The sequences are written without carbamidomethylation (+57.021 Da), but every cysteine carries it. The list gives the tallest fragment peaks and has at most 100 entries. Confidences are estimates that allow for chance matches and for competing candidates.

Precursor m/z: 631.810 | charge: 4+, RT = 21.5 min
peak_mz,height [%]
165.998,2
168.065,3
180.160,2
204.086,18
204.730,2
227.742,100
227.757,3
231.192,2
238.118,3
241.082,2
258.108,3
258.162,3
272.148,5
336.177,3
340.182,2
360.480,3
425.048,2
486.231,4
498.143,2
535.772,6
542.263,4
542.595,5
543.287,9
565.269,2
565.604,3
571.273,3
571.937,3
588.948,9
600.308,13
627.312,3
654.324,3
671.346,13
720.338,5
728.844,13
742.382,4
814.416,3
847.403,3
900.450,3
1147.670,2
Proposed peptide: QEEPPPGPQRPDQPASAAAGPGNQK (90%)
Mods: none
Elemental formula: C106H166N34O38
Calculated monoisotopic mass: 2523.2102 Da
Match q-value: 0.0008
Order taken from the database: Q1-E2, E3-Q13, P14-A15, S16-A17, P21-K25
Fragment ions:
b2-NH3+: 241.082
b2+: 258.108
y5++: 272.148
y7++: 336.177
y5+: 543.287
y6+: 600.308
precursor-H2O++++: 627.312
y7-NH3+: 654.324
y7+: 671.346
b13-NH3++: 720.338
b13++: 728.844
y8+: 742.382
b16-H2O++: 847.403
y10+: 900.450

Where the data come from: Digestion enzyme: trypsin. Fragmentation mode: HCD.